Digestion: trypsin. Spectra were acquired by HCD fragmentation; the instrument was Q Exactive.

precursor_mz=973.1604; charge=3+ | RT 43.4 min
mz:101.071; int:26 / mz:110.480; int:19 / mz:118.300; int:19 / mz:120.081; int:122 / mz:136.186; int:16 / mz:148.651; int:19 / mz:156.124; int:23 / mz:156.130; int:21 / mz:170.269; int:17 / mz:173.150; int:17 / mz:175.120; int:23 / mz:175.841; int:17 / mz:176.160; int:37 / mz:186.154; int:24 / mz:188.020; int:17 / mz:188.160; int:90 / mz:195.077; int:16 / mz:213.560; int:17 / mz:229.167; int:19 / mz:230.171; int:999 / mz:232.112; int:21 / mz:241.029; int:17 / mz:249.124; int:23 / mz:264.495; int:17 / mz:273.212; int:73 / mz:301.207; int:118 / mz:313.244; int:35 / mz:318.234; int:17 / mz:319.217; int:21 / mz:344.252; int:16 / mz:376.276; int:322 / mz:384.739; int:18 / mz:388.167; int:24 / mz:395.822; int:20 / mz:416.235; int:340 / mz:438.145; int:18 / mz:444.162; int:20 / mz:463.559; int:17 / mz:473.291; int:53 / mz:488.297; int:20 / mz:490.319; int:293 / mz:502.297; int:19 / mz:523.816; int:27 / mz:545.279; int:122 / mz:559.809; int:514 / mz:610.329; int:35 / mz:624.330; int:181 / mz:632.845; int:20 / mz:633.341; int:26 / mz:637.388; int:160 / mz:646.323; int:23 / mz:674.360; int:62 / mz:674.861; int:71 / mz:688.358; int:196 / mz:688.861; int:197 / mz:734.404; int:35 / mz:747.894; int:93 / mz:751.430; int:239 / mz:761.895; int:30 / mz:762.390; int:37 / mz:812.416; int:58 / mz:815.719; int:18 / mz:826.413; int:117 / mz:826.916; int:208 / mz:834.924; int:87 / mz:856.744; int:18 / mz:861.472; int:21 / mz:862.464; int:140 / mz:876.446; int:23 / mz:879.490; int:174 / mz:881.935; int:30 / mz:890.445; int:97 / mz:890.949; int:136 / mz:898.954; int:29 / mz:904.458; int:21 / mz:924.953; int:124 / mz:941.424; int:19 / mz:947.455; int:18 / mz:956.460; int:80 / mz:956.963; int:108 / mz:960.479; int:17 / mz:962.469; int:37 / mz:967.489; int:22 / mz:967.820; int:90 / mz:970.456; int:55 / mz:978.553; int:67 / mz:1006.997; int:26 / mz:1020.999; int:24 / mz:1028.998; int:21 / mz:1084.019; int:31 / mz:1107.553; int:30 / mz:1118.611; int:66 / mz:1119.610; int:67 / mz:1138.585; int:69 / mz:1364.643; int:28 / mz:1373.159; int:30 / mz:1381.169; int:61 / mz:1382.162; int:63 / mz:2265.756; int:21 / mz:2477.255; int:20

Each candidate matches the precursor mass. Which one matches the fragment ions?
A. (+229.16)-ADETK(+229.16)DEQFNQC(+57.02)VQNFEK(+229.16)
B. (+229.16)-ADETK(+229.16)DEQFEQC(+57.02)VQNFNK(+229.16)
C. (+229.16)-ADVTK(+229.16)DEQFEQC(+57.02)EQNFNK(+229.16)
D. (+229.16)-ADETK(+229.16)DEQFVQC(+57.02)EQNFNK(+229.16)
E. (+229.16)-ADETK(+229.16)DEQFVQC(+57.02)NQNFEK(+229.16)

Candidate B. Totals of matched b and y ions: 11 for A, 21 for B, 8 for C, 16 for D and 11 for E.

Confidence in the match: high
Fragment ions: imm Q (101.071) | imm F (120.081) | whole tag (230.171) | a1 (273.212) | b1 (301.207) | y1 (376.276) | internal QC(+57.02)V (388.167) | b2 (416.235) | y2-NH3 (473.291) | y2 (490.319) | b5^2 (502.297) | b3 (545.279) | b6^2 (559.809) | b7^2 (624.330) | y3 (637.388) | b4 (646.323) | b8^2 (688.358) | b8^2 M+1 (688.861) | y4-NH3 (734.404) | y4 (751.430) | b9^2 (761.895) | b9^2 M+1 (762.390) | b10^2 (826.413) | b10^2 M+1 (826.916) | y5-NH3 (862.464) | y5 (879.490) | b11-NH3^2 (881.935) | b11^2 (890.445) | b11^2 M+1 (890.949) | p-NH3^3 (967.489) | b12^2 (970.456) | y6 (978.553) | b14^2 (1084.019) | b6 (1118.611) | b6 M+1 (1119.610) | y7 (1138.585)